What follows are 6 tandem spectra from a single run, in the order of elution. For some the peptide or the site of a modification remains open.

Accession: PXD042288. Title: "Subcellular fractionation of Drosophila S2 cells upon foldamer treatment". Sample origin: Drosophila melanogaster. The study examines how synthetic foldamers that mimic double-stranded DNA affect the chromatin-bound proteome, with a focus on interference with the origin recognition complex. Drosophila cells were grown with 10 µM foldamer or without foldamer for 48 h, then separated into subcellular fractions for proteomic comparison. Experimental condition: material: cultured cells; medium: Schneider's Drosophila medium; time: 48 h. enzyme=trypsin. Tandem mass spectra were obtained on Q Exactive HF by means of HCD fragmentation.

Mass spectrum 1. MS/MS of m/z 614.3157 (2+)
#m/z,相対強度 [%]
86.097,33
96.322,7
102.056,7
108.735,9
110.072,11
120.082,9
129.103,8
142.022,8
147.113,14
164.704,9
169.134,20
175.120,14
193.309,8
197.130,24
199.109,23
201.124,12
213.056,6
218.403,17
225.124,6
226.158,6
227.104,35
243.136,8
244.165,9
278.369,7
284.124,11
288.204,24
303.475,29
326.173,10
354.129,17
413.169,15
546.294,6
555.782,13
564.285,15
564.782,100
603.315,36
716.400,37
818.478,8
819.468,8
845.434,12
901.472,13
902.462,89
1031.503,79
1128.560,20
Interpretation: VPEGELGEQ[+0.9840]LR
Confidence: secure
Elemental formula: C52H86N14O20; Error: +2.1 ppm; Bond coverage: 9 of 10; Source protein: Eukaryotic translation initiation factor 5A (eEF5, Q9GU68); Protein's organism: Drosophila melanogaster
Annotated peaks: Imm-L/I = 86.097 | Imm-E = 102.056 | a2 = 169.134 | y1 = 175.120 | b2 = 197.130 | internal PE-CO = 199.109 | internal EL-H2O = 225.124 | internal PE = 227.104 | internal EL = 243.136 | internal PEG = 284.124 | y2 = 288.204 | b3 = 326.173 | internal PEGE = 413.169 | y4 = 546.294 | y10-H2O++ = 555.782 | y10++ = 564.782 | y5 = 603.315 | y6 = 716.400 | y7 = 845.434 | y8 = 902.462 | y9 = 1031.503 | y10 = 1128.560

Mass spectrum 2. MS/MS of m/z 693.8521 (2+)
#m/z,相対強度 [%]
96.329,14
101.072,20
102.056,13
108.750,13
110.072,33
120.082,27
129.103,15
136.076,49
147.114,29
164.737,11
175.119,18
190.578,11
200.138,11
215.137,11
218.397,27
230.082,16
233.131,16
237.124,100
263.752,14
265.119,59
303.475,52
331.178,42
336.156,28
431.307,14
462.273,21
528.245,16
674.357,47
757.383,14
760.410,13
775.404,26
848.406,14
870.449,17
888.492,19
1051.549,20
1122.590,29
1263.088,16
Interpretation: TYAYLTPDLW[+15.9949]K
Confidence: favoured
Annotated peaks: y1-H2O = 129.103 | Imm-Y = 136.076 | y1 = 147.114 | a2 = 237.124 | b2 = 265.119 | y2-H2O = 331.178 | b3 = 336.156 | y3 = 462.273 | internal PDLW[+15.9949] = 528.245 | y5 = 674.357 | y6-H2O = 757.383 | y6 = 775.404 | y7 = 888.492 | y8 = 1051.549 | y9 = 1122.590

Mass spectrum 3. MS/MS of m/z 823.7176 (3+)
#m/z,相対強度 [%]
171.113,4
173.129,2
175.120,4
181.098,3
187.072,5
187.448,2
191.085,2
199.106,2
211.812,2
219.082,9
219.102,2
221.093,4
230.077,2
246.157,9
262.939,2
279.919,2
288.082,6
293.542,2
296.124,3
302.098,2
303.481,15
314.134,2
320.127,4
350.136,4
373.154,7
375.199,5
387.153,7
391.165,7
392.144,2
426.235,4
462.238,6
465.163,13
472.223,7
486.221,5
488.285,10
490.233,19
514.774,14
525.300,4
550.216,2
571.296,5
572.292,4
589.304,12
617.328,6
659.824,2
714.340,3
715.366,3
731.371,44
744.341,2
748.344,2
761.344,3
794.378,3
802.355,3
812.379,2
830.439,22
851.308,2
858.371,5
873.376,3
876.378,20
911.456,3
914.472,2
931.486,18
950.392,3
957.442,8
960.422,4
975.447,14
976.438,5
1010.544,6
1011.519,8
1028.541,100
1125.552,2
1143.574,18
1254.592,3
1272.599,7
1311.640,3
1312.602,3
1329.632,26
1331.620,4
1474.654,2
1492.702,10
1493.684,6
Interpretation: M[+15.9949]ATAVVGDDVYGEDPTVNELEAR isolated at M+2
Confidence: secure
Elemental formula: C103H163N27O41S; Bond coverage: 20 of 22; Source protein: LD34157p (Dmel\CG10184, Q9VCK6); Protein's organism: Drosophila melanogaster
Annotated peaks: internal AV = 171.113 | y1 = 175.120 | internal PT-H2O = 181.098 | internal GE = 187.072 | a2 = 191.085 | internal PT = 199.106 | b2 = 219.082 | internal YG = 221.093 | y2 = 246.157 | internal GDD = 288.082 | internal DPT-H2O = 296.124 | internal GED = 302.098 | internal DPT = 314.134 | b3 = 320.127 | internal YGE = 350.136 | b4-H2O = 373.154 | y3 = 375.199 | internal VGDD = 387.153 | b4 = 391.165 | b5-CH4SO = 426.235 | a5 = 462.238 | internal YGED = 465.163 | b5-H2O = 472.223 | internal NELE = 486.221 | y4 = 488.285 | b5 = 490.233 | y9++ = 514.774 | b6-H2O = 571.296 | y10++ = 572.292 | b6 = 589.304 | y5 = 617.328 | y6-NH3 = 714.340 | y6 = 731.371 | b8 = 761.344 | b9-CH4SO = 812.379 | y7 = 830.439 | b9-H2O = 858.371 | b9 = 876.378 | b10-CH4SO = 911.456 | y8 = 931.486 | b10-H2O = 957.442 | b10 = 975.447 | y9-NH3 = 1011.519 | y9 = 1028.541 | y10-H2O = 1125.552 | y10 = 1143.574 | y11-H2O = 1254.592 | y11 = 1272.599 | y12-NH3 = 1312.602 | y12 = 1329.632 | y13 = 1492.702

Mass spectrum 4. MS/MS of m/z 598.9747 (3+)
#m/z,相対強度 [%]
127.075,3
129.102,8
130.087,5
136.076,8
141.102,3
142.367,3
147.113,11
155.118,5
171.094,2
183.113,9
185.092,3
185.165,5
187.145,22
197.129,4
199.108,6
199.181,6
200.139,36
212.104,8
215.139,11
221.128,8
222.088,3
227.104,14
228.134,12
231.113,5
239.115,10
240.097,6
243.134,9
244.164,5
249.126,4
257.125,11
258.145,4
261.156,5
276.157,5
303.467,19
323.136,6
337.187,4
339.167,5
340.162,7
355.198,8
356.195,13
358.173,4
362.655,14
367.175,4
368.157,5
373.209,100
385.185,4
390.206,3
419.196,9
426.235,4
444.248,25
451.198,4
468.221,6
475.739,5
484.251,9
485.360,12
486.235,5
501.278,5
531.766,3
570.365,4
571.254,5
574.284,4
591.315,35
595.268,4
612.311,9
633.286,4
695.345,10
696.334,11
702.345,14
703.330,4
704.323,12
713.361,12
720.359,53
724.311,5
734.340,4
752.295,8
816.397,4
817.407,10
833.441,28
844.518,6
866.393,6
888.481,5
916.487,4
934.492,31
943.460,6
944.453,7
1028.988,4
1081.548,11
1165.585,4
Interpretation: NLQQQTFTIEFAPEK isolated at M+1
Confidence: secure
Elemental formula: C81H124N20O26; Bond coverage: 13 of 14; Source protein: UV excision repair protein RAD23 (Rad23, Q9XZE0); Protein's organism: Drosophila melanogaster
Annotated peaks: y1-H2O = 129.102 | y1-NH3 = 130.087 | y1 = 147.113 | internal TI-CO = 187.145 | internal TI-H2O = 197.129 | internal PE-CO = 199.108 | a2 = 200.139 | internal TI = 215.139 | internal TF-CO = 221.128 | internal PE = 227.104 | b2 = 228.134 | internal TF-H2O = 231.113 | internal IE = 243.134 | internal TF = 249.126 | internal QQ = 257.125 | y2-H2O = 258.145 | y2 = 276.157 | b3-NH3 = 339.167 | internal QQT-H2O = 340.162 | y3-H2O = 355.198 | b3 = 356.195 | internal QQT = 358.173 | y3 = 373.209 | internal QQQ = 385.185 | internal IEF = 390.206 | y4-H2O = 426.235 | y4 = 444.248 | b4 = 484.251 | internal QQQT = 486.235 | y5-NH3 = 574.284 | y5 = 591.315 | b5 = 612.311 | b6-H2O = 695.345 | b6-NH3 = 696.334 | y6-H2O = 702.345 | y6-NH3 = 703.330 | b6 = 713.361 | y6 = 720.359 | y7 = 833.441 | y8-H2O = 916.487 | y8 = 934.492 | b8-H2O = 943.460 | b8-NH3 = 944.453 | y9 = 1081.548 | y10-NH3 = 1165.585

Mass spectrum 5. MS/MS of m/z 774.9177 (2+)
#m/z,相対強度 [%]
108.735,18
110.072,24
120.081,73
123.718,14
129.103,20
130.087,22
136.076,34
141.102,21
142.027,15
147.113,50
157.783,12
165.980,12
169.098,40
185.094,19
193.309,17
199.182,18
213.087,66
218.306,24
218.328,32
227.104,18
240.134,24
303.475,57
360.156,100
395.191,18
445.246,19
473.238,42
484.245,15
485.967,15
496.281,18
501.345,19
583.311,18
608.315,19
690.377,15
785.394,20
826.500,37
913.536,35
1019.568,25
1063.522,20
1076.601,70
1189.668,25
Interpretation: PDFIYSPEVAVIAK
Confidence: secure
Elemental formula: C74H113N15O21; Error: -1.7 ppm; Bond coverage: 7 of 13; Source protein: RH46018p (Ar2, Q8SXE8); Protein's organism: Drosophila melanogaster
Annotated peaks: Imm-F = 120.081 | y1-H2O = 129.103 | y1-NH3 = 130.087 | Imm-Y = 136.076 | y1 = 147.113 | a2 = 185.094 | b2 = 213.087 | internal PE = 227.104 | b3 = 360.156 | a4 = 445.246 | b4 = 473.238 | internal PEVAV = 496.281 | y5 = 501.345 | y8 = 826.500 | y9 = 913.536 | y10 = 1076.601 | y11 = 1189.668

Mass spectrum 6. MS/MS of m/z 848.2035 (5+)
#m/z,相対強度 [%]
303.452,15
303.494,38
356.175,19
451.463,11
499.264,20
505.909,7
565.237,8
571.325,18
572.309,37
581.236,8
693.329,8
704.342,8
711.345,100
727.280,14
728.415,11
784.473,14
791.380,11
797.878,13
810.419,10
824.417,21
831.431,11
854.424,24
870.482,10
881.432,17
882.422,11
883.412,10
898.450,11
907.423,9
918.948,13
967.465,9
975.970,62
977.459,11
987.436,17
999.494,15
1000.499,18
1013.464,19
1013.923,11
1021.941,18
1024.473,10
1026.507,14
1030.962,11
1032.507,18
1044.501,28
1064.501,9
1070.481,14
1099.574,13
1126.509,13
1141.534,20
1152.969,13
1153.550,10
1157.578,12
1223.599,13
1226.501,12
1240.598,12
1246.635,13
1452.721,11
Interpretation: YNTM[+15.9949]NSYATVEERPSVDSLLNELDNAHIYAVPN[+0.9840]GSAHK
Confidence: probable
Elemental formula: C182H278N50O65S; Error: +2.5 ppm; Bond coverage: 14 of 37; Source protein: Paxillin (Pax, Q9BPQ9); Protein's organism: Drosophila melanogaster
Annotated peaks: y7++ = 356.175 | y5 = 499.264 | internal PN[+0.9840]GSAH = 565.237 | y7-H2O = 693.329 | y7 = 711.345 | b6 = 727.280 | y15++ = 797.878 | y8 = 810.419 | y16++ = 854.424 | y9 = 881.432 | y17++ = 918.948 | y18-NH3++ = 967.465 | y18++ = 975.970 | b17++ = 987.436 | b18-H2O++ = 1021.941 | y10-H2O = 1026.507 | b18++ = 1030.962 | y19++ = 1032.507 | y10 = 1044.501 | y11 = 1157.578